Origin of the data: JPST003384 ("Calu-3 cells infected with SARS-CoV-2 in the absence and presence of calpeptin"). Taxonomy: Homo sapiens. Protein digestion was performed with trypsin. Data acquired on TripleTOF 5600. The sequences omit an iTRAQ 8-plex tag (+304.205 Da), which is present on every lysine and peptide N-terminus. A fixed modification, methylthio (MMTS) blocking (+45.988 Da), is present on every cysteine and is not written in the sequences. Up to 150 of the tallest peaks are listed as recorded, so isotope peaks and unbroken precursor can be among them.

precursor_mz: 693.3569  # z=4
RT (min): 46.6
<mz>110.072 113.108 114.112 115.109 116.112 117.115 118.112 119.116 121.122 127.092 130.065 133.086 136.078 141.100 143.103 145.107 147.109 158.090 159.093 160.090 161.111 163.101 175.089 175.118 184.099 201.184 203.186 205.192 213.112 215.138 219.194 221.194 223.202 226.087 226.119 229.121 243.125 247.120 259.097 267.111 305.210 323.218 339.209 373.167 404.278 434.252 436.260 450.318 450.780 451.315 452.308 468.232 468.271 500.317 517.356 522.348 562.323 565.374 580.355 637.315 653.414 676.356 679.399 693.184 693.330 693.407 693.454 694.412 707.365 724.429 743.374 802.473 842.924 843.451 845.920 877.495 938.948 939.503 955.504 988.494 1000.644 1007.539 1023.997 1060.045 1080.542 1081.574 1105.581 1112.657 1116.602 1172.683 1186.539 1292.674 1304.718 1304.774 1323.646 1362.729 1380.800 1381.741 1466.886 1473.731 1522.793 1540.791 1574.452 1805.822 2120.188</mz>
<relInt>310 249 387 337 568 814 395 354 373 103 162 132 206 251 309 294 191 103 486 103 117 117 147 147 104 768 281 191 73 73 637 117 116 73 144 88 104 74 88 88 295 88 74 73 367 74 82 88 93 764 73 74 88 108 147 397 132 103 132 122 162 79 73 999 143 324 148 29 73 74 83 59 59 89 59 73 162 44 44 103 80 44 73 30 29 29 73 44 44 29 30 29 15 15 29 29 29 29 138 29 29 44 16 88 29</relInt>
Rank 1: VTGEADVEFATHEDAVAAMAK
Reliability: probable, 90%
PTMs: only the fixed ones; Monoisotopic mass: 2769.4105 Da; Error: -4.3 ppm; From protein: Heterogeneous nuclear ribonucleoprotein H2 (HNRNPH2, P55795); Measured neutral mass: 2769.398 Da
Marked peaks: H immonium (110.072), reporter ion (113.108), reporter ion (114.112), reporter ion (115.109), reporter ion (116.112), reporter ion (117.115), reporter ion (118.112), reporter ion (119.116), reporter ion (121.122), whole tag (305.210), b1+ (404.278), y1+ (451.315), y2+ (522.348), y4+ (724.429), b13++ (845.920), y6-NH3+ (877.495), b15++ (938.948), b16++ (988.494), b17++ (1023.997), b8+ (1105.581), b10+ (1323.646), b14+ (1805.822)